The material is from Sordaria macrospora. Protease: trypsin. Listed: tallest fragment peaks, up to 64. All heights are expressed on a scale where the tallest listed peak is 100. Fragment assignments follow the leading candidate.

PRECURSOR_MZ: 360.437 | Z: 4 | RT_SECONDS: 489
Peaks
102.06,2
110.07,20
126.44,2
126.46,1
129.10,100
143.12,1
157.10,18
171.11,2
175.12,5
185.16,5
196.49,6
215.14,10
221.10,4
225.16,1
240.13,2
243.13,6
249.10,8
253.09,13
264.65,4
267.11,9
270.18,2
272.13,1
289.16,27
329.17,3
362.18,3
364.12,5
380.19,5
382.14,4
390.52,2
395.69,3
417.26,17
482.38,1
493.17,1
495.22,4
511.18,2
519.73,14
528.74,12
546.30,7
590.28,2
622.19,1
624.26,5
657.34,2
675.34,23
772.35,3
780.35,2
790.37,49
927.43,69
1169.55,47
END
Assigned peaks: 102.06 -> immonium E, 110.07 -> immonium H, 129.10 -> internal GV-CO, 143.12 -> a2, 157.10 -> internal GV, 171.11 -> b2, 175.12 -> y1, 215.14 -> internal LE-CO, 243.13 -> internal LE, 249.10 -> internal EH-H2O, 253.09 -> internal HD, 264.65 -> y5-H2O++, 267.11 -> internal EH, 270.18 -> b3, 272.13 -> y3-NH3, 289.16 -> y3, 329.17 -> y6-H2O++, 362.18 -> internal LEH-H2O, 364.12 -> internal EHD-H2O, 380.19 -> internal LEH, 382.14 -> internal EHD, 390.52 -> y10+++, 395.69 -> y7++, 417.26 -> y4, 495.22 -> internal LEHD, 511.18 -> internal EHDE, 519.73 -> y9-H2O++, 528.74 -> y9++, 546.30 -> y5, 657.34 -> y6-H2O, 675.34 -> y6, 772.35 -> y7-H2O, 790.37 -> y7, 927.43 -> y8, 1169.55 -> y10
Top hit: IGVLEHDEEKGGR, secure
Modifications: none
Formula: C60H99N19O22
Matched intensity: 94%
Protein match: 40S ribosomal protein S19 (SMACR_02105, A0A8S8ZGC6)
Location: 111-123
Species: Sordaria macrospora
Order not shown by the fragments: I1-G2